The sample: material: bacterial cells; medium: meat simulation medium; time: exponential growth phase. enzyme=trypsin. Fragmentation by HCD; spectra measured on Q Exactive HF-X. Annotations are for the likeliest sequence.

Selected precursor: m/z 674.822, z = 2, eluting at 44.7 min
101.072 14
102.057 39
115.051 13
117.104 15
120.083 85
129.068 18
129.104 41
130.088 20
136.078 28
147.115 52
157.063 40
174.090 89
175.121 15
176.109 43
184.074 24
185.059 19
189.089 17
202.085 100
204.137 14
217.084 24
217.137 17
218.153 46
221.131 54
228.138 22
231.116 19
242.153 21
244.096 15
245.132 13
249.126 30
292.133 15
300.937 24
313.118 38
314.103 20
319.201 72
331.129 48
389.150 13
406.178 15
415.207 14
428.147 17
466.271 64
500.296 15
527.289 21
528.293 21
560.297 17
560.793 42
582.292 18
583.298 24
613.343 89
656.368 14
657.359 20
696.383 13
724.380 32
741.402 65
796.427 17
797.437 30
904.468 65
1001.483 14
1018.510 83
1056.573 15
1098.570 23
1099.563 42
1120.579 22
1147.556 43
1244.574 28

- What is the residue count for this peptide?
  Residues: 11.

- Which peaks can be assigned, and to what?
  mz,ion
147.115,y1+ +K
218.153,y2+ +A
319.201,y3+ +T
466.271,y4+ +F
613.343,y5+ +F
741.402,y6+ +Q
904.468,y7+ +Y
1018.510,y8+ +N
1147.556,y9+ +E
202.085,b2+ +NS
331.129,b3+ +E
129.104,y1-H2O+
130.088,y1-NH3+
724.380,y6-NH3+
1001.483,y8-NH3+
184.074,b2-H2O+
185.059,b2-NH3+
313.118,b3-H2O+
314.103,b3-NH3+
428.147,b4-NH3+
174.090,a2+
189.089,int SE-CO
217.084,int SE
221.131,int FT-CO
231.116,int FT-H2O
244.096,int EN
249.126,int FT
292.133,int YQ
406.178,int NYQ
101.072,imm. Q
102.057,imm. E
120.083,imm. F
136.078,imm. Y

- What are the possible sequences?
  * NSENYQFFTAK [very high, 99%]

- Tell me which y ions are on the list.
  y1, y2, y3, y4, y5, y6, y7, y8 and y9.

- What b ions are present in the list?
  b2 and b3.